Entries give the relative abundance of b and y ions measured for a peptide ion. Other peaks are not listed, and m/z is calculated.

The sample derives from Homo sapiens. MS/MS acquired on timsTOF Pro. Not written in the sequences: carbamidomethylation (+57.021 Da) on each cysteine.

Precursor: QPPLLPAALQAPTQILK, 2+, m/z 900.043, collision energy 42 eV
549.340  1.00 b5
699.440  1.00 y6
770.477  0.23 y7
788.466  0.38 b8
898.536  0.59 y8
901.551  0.54 b9
1011.620  0.64 y9
1082.657  0.76 y10
1153.694  0.10 y11
1250.747  0.83 y12
1363.831  0.60 y13

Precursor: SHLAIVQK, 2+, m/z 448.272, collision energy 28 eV
225.098  0.28 b2
275.171  0.20 y2
338.182  0.38 b3
374.240  0.21 y3
409.219  1.00 b4
487.324  0.23 y4
522.303  0.18 b5
558.361  0.15 y5
621.372  0.18 b6
671.445  0.35 y6
749.430  0.08 b7

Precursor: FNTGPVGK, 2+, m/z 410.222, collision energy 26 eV
303.203  0.95 y3
363.166  0.51 b3
400.255  1.00 y4
457.277  0.89 y5
558.325  0.57 y6
672.367  0.90 y7

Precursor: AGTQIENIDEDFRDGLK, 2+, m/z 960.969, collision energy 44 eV
317.218  0.59 y3
358.172  0.86 b4
471.256  0.41 b5
600.299  0.70 b6
714.342  0.73 b7
735.415  1.00 y6
827.426  0.60 b8
850.442  0.81 y7
942.453  0.37 b9
979.484  0.59 y8
1094.511  0.37 y9
1186.522  0.35 b11
1321.638  0.27 y11
1450.681  0.50 y12
1563.765  0.38 y13

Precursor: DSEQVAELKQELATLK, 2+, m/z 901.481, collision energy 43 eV
432.282  1.00 y4
460.167  0.83 b4
559.236  0.75 b5
630.273  0.58 b6
674.408  0.21 y6
759.316  0.73 b7
802.467  0.45 y7
872.400  0.53 b8
930.562  0.43 y8
1043.646  0.26 y9
1243.726  0.38 y11

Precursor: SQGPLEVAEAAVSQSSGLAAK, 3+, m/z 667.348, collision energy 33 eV
546.325  0.41 y6
633.357  0.65 y7
711.367  0.28 b7
761.415  0.51 y8
782.404  0.54 b8
848.447  0.53 y9
911.447  0.54 b9
947.516  1.00 y10
1018.553  0.52 y11
1053.521  0.38 b11

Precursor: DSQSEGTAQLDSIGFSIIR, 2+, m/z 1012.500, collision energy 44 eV
288.203  0.92 y2
401.287  0.46 y3
418.157  0.69 b4
488.319  1.00 y4
547.199  0.61 b5
604.221  0.53 b6
692.409  0.61 y6
705.269  0.98 b7
776.306  0.30 b8
805.493  0.47 y7
892.525  0.55 y8
904.364  0.54 b9
1007.552  0.47 y9
1017.448  0.53 b10
1120.636  0.40 y10
1132.475  0.36 b11
1219.507  0.26 b12
1248.695  0.71 y11
1319.732  0.06 y12
1477.801  0.79 y14
1606.844  0.13 y15
1693.875  0.40 y16

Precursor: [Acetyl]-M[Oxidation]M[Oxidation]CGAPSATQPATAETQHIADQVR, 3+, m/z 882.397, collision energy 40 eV
337.089  0.19 b2
402.246  0.13 y3
497.119  0.30 b3
517.273  0.16 y4
554.141  0.44 b4
588.310  0.14 y5
598.805  0.21 y10 2+
625.178  0.30 b5
634.323  0.16 y11 2+
684.847  0.12 y12 2+
701.394  0.05 y6
720.365  0.17 y13 2+
768.892  0.19 y14 2+
809.263  0.24 b7
838.453  0.23 y7
883.445  0.07 y16 2+
918.964  0.14 y17 2+
966.512  0.19 y8
1011.006  1.00 y19 2+
1046.525  0.16 y20 2+
1067.559  0.08 y9
1075.035  0.31 y21 2+
1155.051  0.16 y22 2+
1196.602  0.14 y10
1228.568  0.17 y23 2+
1368.687  0.16 y12
1536.776  0.21 y14

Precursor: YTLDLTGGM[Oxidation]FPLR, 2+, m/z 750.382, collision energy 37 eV
265.118  1.00 b2
493.229  0.85 b4
736.381  0.47 y6
793.403  0.89 y7
894.450  0.84 y8
1007.534  0.72 y9

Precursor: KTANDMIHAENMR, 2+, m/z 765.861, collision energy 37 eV
415.230  0.13 b4
420.202  0.54 y3
530.257  0.43 b5
549.245  0.32 y4
620.282  0.44 y5
661.297  0.61 b6
757.341  1.00 y6
774.381  0.23 b7
870.425  0.22 y7
911.440  0.39 b8
982.477  0.18 b9
1001.466  0.31 y8
1111.520  0.24 b10
1116.492  0.27 y9
1230.535  0.19 y10
1402.620  0.56 y12

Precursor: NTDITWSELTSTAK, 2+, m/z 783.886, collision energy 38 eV
216.098  1.00 b2
331.125  0.99 b3
444.209  0.50 b4
507.277  0.85 y5
620.361  0.10 y6
749.404  0.56 y7
836.436  0.90 y8
1022.515  0.69 y9
1123.563  0.54 y10
1236.647  0.71 y11
1351.674  0.36 y12

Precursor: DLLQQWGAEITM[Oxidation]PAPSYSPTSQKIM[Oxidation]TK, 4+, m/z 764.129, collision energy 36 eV
470.261  0.46 b4
784.399  0.57 b6
851.466  1.00 y7
899.939  0.70 y16 2+
1049.566  0.75 y9
1135.556  0.65 y21 2+
1136.598  0.48 y10
1292.625  0.88 y23 2+